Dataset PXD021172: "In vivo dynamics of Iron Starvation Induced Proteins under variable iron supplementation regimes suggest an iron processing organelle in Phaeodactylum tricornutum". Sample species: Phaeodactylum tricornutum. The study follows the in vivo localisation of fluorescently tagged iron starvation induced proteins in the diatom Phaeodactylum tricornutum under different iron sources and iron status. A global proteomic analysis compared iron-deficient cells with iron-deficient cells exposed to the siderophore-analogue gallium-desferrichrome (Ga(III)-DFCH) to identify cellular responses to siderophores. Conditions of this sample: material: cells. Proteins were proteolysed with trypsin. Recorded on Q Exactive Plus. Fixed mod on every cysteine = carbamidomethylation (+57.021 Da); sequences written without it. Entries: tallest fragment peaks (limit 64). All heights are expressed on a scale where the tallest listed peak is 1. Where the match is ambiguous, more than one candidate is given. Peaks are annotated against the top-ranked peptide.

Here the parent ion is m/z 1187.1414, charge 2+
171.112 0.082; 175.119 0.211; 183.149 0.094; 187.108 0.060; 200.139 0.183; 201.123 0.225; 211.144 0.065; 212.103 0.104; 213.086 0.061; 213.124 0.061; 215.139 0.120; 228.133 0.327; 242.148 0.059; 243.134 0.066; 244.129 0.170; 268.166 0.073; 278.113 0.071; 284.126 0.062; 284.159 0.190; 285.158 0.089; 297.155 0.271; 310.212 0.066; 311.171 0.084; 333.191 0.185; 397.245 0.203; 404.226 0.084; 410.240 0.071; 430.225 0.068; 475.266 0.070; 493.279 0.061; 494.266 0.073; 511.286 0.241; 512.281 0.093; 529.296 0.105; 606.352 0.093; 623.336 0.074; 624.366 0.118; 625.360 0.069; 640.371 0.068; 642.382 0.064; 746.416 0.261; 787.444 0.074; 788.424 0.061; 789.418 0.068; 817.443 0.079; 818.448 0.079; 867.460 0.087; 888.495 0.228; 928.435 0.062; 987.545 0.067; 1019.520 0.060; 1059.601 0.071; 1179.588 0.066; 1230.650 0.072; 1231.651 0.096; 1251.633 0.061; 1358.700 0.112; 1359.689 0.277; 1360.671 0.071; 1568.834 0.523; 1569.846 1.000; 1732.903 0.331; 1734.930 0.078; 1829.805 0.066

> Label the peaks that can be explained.
y2 333.191; y3 404.226; y4 475.266; y7 746.416; y8 817.443; y9 888.495; y10 987.545; y13 1230.650; y15 1358.700; y17 1568.834; b2 228.133; b5 529.296; b6 642.382; b3-18 297.155; b4-18 410.240; b5-18 511.286; b6-18 624.366; b6-17 625.360; b7-18 787.444; b7-17 788.424; a2 200.139; internal IGA 242.148; internal PIG 268.166; y8 13C 818.448; y13 13C 1231.651

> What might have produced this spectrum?
NLSLTLYPIGAGDAVAAGTLAAWK - confident

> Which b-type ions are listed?
b2, b5 and b6.

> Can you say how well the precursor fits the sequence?
We calculate m/z 1187.1443, so the error is -2.4 ppm.

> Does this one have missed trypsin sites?
None.

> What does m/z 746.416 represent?
m/z 746.416 is labelled y7, which refers to the last 7 residues (GTLAAWK), charge 1+.